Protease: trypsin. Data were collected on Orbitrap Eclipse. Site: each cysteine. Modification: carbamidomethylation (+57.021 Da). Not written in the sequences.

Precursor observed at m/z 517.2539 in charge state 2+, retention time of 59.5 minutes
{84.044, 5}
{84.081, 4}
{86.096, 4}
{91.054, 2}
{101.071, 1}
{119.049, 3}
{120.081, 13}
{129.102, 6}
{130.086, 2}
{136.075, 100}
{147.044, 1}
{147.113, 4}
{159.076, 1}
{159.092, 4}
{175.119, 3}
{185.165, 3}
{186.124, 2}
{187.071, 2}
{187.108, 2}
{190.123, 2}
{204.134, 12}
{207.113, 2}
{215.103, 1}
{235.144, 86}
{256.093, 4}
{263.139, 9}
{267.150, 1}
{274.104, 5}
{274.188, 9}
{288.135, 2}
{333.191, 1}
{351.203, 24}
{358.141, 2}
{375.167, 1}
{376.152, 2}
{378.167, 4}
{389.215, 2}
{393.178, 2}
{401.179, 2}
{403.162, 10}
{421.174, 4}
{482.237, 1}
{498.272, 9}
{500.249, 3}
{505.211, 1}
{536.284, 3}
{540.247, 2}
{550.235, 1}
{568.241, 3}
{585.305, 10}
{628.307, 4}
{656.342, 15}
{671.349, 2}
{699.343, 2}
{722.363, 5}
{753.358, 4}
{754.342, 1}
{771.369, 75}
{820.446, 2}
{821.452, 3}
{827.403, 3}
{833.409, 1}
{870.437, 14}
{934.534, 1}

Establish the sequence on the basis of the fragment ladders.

The precursor at m/z 517.2539, charge 2+, has a neutral mass of 1032.493 Da.

y ions in order from the C-terminus, measured from water plus a proton (19.018):
y1 147.113: +128.095 = K
y2 204.134: +57.021 = G
y3 351.203: +147.069 = F
y4 498.272: +147.069 = F
y5 585.305: +87.033 = S
y6 656.342: +71.037 = A
y7 771.369: +115.027 = D
y8 870.437: +99.068 = V
Step from the final y ion to the whole peptide (MH+): 163.06 = Y

Series: b; read from: N-terminus; start: a proton (1.007):
b2 263.139: +262.132 = a gap, perhaps V + Y
b3 378.167: +115.028 = D

Sequence matched: YVDASFFGK (theoretical mass 1032.492 Da).

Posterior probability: 99%
Ion assignments: 84.081: imm(K-NH3); 120.081: imm(F); 129.102: y1-H2O; 130.086: y1-NH3; 136.075: imm(Y); 147.113: y1; 159.076: AS internal; 186.124: y2-H2O; 187.071: DA internal; 187.108: y2-NH3; 204.134: y2; 215.103: VD internal; 235.144: a2; 256.093: DAS-H2O internal; 263.139: b2; 274.104: DAS internal; 333.191: y3-H2O; 351.203: y3; 378.167: b3; 421.174: DASF internal; 498.272: y4; 585.305: y5; 656.342: y6; 753.358: y7-H2O; 754.342: y7-NH3; 771.369: y7; 870.437: y8